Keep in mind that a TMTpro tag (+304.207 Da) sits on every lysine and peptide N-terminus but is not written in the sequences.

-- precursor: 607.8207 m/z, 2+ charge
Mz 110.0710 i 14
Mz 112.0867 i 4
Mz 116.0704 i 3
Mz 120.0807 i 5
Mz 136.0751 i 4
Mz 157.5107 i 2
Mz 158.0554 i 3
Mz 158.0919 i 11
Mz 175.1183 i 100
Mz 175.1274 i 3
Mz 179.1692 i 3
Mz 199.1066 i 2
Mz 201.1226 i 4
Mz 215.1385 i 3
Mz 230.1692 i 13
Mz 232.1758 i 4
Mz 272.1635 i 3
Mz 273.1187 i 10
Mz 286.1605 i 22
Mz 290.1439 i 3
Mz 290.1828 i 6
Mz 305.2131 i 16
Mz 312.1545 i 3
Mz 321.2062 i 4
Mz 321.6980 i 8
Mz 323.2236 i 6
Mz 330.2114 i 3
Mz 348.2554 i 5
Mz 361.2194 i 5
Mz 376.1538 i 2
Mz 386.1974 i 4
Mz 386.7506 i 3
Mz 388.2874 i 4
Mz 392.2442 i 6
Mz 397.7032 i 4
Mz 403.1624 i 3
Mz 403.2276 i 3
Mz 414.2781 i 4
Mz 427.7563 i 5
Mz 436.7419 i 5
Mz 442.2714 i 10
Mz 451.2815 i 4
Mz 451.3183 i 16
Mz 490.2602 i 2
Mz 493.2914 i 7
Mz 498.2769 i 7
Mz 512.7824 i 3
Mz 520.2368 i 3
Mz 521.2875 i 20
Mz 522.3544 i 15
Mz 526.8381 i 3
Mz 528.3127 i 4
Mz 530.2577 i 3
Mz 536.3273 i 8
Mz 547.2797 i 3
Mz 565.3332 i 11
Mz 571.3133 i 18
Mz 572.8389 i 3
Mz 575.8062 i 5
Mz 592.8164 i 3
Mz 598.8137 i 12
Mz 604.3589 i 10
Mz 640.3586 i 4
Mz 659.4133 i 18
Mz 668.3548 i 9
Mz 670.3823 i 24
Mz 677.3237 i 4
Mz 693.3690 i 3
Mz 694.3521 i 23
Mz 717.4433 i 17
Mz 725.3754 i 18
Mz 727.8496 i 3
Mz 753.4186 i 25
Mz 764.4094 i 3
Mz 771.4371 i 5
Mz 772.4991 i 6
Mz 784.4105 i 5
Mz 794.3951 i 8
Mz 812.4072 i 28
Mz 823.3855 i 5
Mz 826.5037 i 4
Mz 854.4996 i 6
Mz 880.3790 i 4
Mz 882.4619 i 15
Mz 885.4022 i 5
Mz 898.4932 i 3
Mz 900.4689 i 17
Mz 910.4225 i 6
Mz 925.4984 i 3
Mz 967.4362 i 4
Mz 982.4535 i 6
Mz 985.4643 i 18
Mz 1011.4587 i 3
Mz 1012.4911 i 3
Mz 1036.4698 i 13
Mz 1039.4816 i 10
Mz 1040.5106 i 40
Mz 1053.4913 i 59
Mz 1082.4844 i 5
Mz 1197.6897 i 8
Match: SEFGSLDR
Confidence: high, 99%
Chemical formula: C46[13C]7H84N12[15N]2O18; Mass error: +0.4 ppm; Matched intensity: 39%; From protein: Transport and Golgi organization protein 1 homolog (Mia3, Q8BI84); Residues the ladder does not order: none
Ions assigned: {"175.12": "y1", "290.14": "y2", "403.23": "y3", "490.26": "y4", "547.28": "y5", "694.35": "y6", "823.39": "y7", "392.24": "b1", "521.29": "b2", "668.35": "b3", "725.38": "b4", "812.41": "b5", "925.50": "b6", "1040.51": "b7", "158.09": "y1-NH3", "273.12": "y2-NH3", "386.20": "y3-NH3", "530.26": "y5-NH3", "677.32": "y6-NH3", "794.40": "b5-H2O", "493.29": "a2", "640.36": "a3", "784.41": "a5", "598.81": "prec-H2O²⁺", "112.09": "imm R-NH3", "120.08": "imm F", "305.21": "whole tag"}

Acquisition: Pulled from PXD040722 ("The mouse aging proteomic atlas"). The sample analysed here came from Mus musculus. The proteins were cleaved with trypsin. Note that the instrument was Orbitrap Fusion Lumos.